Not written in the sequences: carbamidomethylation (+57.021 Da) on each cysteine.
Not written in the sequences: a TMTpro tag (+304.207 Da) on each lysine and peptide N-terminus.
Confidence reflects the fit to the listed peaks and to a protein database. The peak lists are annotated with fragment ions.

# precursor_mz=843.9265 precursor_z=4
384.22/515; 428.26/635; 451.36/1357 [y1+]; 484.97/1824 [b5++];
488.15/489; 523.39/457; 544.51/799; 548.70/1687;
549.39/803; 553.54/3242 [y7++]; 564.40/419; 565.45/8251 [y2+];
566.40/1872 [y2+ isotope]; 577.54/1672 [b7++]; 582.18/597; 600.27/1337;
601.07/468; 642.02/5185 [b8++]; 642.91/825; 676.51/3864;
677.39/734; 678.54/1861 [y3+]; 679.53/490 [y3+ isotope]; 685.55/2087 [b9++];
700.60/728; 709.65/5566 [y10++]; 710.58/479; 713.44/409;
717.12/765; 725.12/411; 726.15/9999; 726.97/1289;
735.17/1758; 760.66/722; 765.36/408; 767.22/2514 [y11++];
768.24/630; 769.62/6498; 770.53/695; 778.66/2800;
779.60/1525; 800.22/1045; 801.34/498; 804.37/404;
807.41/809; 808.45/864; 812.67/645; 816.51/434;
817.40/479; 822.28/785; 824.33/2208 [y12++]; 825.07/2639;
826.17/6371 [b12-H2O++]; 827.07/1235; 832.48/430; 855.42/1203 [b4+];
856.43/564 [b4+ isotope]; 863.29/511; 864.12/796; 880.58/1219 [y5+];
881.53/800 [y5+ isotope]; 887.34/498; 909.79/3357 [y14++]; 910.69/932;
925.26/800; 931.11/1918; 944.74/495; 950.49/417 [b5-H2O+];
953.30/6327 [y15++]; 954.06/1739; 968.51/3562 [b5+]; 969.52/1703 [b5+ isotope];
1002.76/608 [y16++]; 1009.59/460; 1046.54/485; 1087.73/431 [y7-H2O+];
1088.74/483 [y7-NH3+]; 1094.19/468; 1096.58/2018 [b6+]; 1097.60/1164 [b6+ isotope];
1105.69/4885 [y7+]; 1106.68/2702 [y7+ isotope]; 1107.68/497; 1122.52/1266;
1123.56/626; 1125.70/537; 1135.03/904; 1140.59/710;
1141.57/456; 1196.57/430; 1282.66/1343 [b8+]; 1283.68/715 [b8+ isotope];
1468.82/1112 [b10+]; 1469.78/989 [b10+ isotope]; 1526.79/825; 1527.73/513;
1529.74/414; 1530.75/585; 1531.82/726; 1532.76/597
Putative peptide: CFNEIQGESVSLGDDPSQPQTTINK
Certainty: high
Alternative assignments: none
Modified residues: only the fixed ones
Calculated mass: 3371.6800 Da
Precursor mass error: -0.9 ppm
Bond coverage: 16 of 24
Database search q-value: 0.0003
Protein: Histone acetyltransferase p300 (EP300, Q09472)
Protein positions: 1204-1228
Precursor neutral mass: 3371.677 Da

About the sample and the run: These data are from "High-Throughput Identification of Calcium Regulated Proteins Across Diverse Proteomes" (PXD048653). Sample origin: Homo sapiens. Sample details: strain: HEK293T; material: cell lysate, soluble fraction after heating; treatment: thermal gradient 42-62 °C (PISA); fraction: 2. Digestion of the proteins employed trypsin. Fragmentation: CID; instrument: Orbitrap Eclipse. Fragment tolerance: 0.5 m/z.